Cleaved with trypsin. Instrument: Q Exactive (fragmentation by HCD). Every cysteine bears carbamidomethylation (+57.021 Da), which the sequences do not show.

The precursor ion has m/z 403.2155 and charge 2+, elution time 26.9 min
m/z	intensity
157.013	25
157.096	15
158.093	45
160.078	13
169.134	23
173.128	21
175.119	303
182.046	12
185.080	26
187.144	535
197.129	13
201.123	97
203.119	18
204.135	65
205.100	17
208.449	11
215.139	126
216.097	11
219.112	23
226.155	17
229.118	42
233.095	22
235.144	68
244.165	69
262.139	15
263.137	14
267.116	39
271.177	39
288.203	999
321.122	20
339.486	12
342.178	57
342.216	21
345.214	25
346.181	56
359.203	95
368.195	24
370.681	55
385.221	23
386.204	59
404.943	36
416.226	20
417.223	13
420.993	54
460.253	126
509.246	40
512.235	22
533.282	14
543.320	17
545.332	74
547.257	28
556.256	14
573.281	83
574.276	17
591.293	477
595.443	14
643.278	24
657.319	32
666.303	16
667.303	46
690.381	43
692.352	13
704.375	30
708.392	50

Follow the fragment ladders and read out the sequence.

A neutral mass of 804.416 Da follows from the precursor at m/z 403.2155 with charge 2+.

The y ladder begins at 19.018 (water plus a proton) and is read from the C-terminus:
y1 175.119: +156.101 = R
y3 359.203: +184.084 = a gap (could be P + S, in either order)
y4 460.253: +101.050 = T
y5 591.293: +131.040 = M
y6 704.375: +113.082 = L/I
From the final y ion to the full peptide (MH+): 101.05 = T

b ions in order from the N-terminus, measured from a proton (1.007):
b2 215.139: +214.132 = a gap (could be L/I + T, in either order)
b3 346.181: +131.042 = M

That gives TLMT[gap 184.084]R; these steps do not settle the rest. Leu and Ile weigh the same, so both are written L.

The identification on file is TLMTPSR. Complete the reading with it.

184.084 Da is PS, whose residues add up to 184.085.
The whole peptide comes to 804.416 Da, against 804.416 measured.

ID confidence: secure, 99%
Peak annotations: y1 = 175.119, y3 = 359.203, y4 = 460.253, y5 = 591.293, y6 = 704.375, b2 = 215.139, b3 = 346.181, y1-NH3 = 158.093, y3-NH3 = 342.178, y5-H2O = 573.281, b2-H2O = 197.129, a2 = 187.144, internal MT-CO = 205.100, internal MT = 233.095